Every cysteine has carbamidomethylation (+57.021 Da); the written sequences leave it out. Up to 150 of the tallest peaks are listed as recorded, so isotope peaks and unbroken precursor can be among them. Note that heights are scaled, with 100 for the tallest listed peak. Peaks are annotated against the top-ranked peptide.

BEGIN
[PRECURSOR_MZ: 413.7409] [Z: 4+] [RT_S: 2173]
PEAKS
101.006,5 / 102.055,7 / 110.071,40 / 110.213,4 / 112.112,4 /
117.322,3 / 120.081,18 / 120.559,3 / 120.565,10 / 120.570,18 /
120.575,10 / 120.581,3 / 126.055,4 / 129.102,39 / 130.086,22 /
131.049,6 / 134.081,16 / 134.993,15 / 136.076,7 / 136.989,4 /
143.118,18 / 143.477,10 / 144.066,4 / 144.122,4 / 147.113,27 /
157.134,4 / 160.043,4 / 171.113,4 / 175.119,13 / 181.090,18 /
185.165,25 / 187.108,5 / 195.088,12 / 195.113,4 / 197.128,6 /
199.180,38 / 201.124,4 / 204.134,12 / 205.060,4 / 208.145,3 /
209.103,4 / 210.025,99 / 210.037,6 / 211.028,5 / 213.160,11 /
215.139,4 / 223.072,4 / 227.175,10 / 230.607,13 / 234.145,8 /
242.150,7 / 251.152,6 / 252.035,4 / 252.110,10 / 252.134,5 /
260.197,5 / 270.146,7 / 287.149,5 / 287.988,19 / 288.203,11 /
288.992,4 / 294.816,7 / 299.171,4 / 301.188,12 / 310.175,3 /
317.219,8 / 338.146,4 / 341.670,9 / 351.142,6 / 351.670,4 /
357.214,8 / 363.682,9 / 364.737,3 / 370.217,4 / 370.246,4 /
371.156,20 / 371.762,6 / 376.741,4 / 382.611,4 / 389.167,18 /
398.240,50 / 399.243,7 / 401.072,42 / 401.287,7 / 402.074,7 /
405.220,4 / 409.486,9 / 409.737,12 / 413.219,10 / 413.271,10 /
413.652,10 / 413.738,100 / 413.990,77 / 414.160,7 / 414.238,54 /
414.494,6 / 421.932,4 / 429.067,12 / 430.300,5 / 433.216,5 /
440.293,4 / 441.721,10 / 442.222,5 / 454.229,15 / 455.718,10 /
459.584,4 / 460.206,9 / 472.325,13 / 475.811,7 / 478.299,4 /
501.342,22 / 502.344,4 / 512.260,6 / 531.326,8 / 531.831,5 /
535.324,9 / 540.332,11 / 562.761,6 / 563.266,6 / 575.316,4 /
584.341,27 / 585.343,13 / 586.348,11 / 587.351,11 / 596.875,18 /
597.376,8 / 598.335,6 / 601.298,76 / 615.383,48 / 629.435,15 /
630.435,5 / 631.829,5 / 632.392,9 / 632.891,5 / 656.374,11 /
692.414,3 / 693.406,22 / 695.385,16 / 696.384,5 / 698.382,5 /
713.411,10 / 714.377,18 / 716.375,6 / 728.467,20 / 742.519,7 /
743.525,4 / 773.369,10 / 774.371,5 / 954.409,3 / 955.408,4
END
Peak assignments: y1 at 147.113; y2 at 260.197; y4 at 501.342; y5 at 629.435; y6 at 742.519; y6++ at 371.762; y7++ at 440.293; y8++ at 475.811; y9++ at 540.332; y10++ at 596.875; y11++ at 632.392; y11+++ at 421.932; b2 at 252.110; b3 at 389.167; b3++ at 195.088; b4 at 460.206; b4++ at 230.607; b5++ at 287.149; b6++ at 351.670; b7 at 773.369; b8++ at 455.718; b9++ at 512.260; y1-H2O at 129.102; y1-NH3 at 130.086; y3-H2O at 370.246; y9-H2O++ at 531.326; y12-NH3++ at 692.414; b3-H2O at 371.156; p-NH3++++ at 409.486; p++++ at 413.738; int EAH at 338.146; immonium E at 102.055; immonium H at 110.071; p-NH3++++ iso1 at 409.737; p++++ iso1 at 413.990; p++++ iso2 at 414.238; y4 iso1 at 502.344; y9-H2O++ iso1 at 531.831; y10++ iso1 at 597.376; y5 iso1 at 630.435; y11++ iso1 at 632.891; y6 iso1 at 743.525; b7 iso1 at 774.371
Leading candidate: HNHALEAHLKLQLK - very strong
PTMs: none
Precursor mass error: +1.6 ppm
Intensity explained: 36%
Order not fixed by the main ion series: H1-N2, L11-Q12

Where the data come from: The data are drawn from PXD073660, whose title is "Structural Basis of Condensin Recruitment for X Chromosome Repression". The sample analysed here came from Caenorhabditis elegans. The proteins had been digested by trypsin. Instrument for these spectra: Orbitrap Ascend.